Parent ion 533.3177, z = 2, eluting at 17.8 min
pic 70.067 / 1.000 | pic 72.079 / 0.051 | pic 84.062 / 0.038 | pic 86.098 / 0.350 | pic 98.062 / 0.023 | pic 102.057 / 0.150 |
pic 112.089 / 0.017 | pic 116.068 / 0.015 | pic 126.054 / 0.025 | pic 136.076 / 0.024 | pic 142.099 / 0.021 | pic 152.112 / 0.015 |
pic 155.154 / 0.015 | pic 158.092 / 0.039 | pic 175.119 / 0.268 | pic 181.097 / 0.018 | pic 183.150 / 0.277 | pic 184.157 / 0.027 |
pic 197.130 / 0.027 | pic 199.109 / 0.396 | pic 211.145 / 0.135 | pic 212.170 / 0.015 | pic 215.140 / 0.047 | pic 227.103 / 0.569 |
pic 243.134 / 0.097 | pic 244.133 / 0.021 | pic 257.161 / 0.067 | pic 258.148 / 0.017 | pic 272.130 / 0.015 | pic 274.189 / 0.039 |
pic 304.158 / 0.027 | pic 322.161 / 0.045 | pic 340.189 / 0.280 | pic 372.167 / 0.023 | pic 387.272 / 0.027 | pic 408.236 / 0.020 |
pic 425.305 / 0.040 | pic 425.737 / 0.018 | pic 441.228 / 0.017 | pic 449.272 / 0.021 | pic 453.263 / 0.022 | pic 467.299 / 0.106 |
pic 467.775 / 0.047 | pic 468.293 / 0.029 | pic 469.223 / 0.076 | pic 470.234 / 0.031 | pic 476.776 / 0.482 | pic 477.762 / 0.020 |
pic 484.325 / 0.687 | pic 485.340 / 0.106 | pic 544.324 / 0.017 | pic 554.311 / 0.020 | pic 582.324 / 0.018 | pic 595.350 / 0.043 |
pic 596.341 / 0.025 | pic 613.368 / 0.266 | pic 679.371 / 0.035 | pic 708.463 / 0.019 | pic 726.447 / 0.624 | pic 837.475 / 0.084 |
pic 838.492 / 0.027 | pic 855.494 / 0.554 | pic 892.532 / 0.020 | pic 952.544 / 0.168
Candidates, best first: {"LPELEPIVR": "99%"}
Elemental formula: C49H84N12O14
Calculated mass: 1064.6230 Da
Precursor error: -2.0 ppm
Backbone bonds with an ion: 8 of 8
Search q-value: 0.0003
Observed mass: 1064.621 Da
Residues whose order the peaks leave open: none
Peaks accounted for: {"Imm-P": 70.067, "Imm-V": 72.079, "Imm-L/I": 86.098, "Imm-E": 102.057, "Imm-R-17": 112.089, "y1-17": 158.092, "y1": 175.119, "a2": 183.150, "int PE-28": 199.109, "b2": 211.145, "int EL-28": 215.140, "int PE": 227.103, "int EL": 243.134, "int EL iso1": 244.133, "y2-17": 257.161, "y2": 274.189, "b3": 340.189, "y3": 387.272, "b4": 453.263, "y4-17": 467.299, "y8-18^2+": 467.775, "int PELE": 469.223, "int PELE iso1": 470.234, "y8^2+": 476.776, "y4": 484.325, "a5": 554.311, "b5": 582.324, "y5-18": 595.350, "y5-17": 596.341, "y5": 613.368, "b6": 679.371, "y6": 726.447, "y7-18": 837.475, "y7-18 iso1": 838.492, "y7": 855.494, "y8": 952.544}

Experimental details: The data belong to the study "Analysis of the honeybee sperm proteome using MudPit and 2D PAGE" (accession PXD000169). The specimen is from Apis mellifera. Experimental condition: material: sperm; time: adult male, 2-3 weeks after emergence; method: MudPIT, strong cation exchange then C18, Agilent QTOF. The proteins were cleaved with trypsin.